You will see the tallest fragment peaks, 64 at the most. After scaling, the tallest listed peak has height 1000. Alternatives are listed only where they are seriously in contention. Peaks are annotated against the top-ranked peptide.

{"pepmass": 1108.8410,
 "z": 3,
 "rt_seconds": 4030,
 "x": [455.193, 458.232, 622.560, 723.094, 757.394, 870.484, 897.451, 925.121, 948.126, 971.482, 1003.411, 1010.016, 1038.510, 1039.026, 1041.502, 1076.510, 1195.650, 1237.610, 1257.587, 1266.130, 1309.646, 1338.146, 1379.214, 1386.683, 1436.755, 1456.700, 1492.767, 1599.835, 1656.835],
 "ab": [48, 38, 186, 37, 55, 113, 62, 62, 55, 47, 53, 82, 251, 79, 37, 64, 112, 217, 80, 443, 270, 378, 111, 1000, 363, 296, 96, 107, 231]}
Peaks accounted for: 458.232 is y4, 757.394 is y6, 870.484 is y7, 1195.650 is y10, 1436.755 is y13, 1599.835 is y14, 1656.835 is y15, 897.451 is y16^2+, 1010.016 is y19^2+, 1038.510 is y20^2+, 1237.610 is y26^2+, 1266.130 is y27^2+, 1309.646 is y28^2+, 1338.146 is y29^2+, 1386.683 is y30^2+, 1456.700 is y32-H3PO4^2+, 455.193 is b5-H3PO4
Best hit: NEAAS[+79.9663]PGSGGGGGGLGPGAHGYGPSPIDLWLDAPR
Confidence: high, 90%
Mods: phosphorylation on S5 | Precursor error: +0.4 ppm | Intensity explained: 82% | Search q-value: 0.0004 | Neutral mass: 3323.501 Da

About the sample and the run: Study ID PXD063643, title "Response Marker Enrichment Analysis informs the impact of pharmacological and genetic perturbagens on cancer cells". In terms of species, the sample is from Homo sapiens. The sample: strain: MV4-11; material: acute myeloid leukaemia cell line cells; health: acute myeloid leukaemia; treatment: cytarabine; dose: 2 µM; time: 2 h; extract: phosphopeptide enrichment (TiO2). The protease used was trypsin. The peptides were measured on Q Exactive.